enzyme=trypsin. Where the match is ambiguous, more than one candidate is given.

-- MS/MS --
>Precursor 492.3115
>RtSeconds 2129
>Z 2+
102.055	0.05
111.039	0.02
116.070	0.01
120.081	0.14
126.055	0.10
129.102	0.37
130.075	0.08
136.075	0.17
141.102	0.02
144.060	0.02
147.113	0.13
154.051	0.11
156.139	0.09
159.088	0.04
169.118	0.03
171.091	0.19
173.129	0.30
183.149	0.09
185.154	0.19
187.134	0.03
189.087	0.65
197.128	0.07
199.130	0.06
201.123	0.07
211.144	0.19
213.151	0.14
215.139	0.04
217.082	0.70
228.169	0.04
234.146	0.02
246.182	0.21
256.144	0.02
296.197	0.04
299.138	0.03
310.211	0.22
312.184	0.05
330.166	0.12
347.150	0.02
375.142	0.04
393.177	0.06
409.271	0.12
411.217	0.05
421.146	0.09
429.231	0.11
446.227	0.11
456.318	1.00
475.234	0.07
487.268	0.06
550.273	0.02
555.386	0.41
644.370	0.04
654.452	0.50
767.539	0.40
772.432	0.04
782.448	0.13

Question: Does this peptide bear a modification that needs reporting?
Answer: No, nothing to report.

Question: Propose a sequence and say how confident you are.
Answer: SEIVVPIVK, probability 0.99

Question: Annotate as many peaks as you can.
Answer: y1 = 147.113, y2 = 246.182, y4 = 456.318, y5 = 555.386, y6 = 654.452, y7 = 767.539, b2 = 217.082, b3 = 330.166, b4 = 429.231, y1-H2O = 129.102, y2-H2O = 228.169, a2 = 189.087, int(PI-CO) = 183.149, int(VP) = 197.128, int(PI) = 211.144, int(VVP) = 296.197, int(VPI) = 310.211, imm. E = 102.055